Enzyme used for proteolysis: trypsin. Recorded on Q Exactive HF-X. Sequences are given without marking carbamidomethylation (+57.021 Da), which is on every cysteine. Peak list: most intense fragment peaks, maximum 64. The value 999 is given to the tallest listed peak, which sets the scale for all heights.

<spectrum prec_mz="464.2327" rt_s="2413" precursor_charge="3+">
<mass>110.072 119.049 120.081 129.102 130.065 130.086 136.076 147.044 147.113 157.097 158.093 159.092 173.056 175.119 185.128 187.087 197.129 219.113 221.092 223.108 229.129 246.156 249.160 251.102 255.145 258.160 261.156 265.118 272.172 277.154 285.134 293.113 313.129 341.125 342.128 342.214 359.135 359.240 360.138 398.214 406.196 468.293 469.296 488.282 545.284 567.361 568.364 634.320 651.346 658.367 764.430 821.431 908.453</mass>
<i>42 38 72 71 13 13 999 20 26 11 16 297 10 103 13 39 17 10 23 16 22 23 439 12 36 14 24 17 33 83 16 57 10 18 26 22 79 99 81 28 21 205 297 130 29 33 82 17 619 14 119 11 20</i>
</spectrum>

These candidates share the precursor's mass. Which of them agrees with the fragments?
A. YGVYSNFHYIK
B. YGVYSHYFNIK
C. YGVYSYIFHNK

Choose C, YGVYSYIFHNK. Per candidate, the matched b and y ions number 4 for A, 5 for B and 7 for C.

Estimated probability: 99%
Interpreted peaks: Y immonium (136.076); F immonium (120.081); y1-H2O (129.102); H immonium (110.072); y4 (545.284); y3 (398.214); y1 (147.113); y2 (261.156); b2 (221.092); y5 (658.367); y1-NH3 (130.086); y6 (821.431)
Likely co-fragmented peptide: YLYEIAR (2+, m/z 464.25): y1 (175.119); y2 (246.156); b2 (277.154); y3 (359.240); y4 (488.282); y5 (651.346); y6 (764.430)